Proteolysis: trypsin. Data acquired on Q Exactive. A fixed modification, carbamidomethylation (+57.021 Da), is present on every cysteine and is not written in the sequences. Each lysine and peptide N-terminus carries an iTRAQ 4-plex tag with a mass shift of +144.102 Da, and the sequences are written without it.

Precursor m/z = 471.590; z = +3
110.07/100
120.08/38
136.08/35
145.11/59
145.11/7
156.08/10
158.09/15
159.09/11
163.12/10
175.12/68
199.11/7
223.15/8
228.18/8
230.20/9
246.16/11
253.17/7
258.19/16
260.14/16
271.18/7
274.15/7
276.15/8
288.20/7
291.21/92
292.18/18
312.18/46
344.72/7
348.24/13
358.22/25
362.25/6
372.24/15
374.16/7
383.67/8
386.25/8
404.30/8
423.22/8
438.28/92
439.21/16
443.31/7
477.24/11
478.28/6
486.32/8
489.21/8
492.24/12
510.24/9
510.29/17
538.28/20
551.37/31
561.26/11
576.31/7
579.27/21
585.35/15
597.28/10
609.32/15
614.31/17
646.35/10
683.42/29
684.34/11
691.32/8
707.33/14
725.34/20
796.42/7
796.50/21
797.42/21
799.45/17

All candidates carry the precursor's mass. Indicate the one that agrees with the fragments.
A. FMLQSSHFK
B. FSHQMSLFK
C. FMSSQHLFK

FMSSQHLFK, labeled C. Ion matches (b and y): 4 for A, 4 for B and 8 for C.

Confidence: near certain, 99%
Peak assignments: 110.07 [imm. H]; 120.08 [imm. F]; 145.11 [cleaved tag]; 291.21 [y1]; 292.18 [b1]; 344.72 [y4^2]; 423.22 [b2]; 438.28 [y2]; 492.24 [b3-H2O]; 551.37 [y3]; 579.27 [b4-H2O]; 597.28 [b4]; 707.33 [b5-H2O]; 725.34 [b5]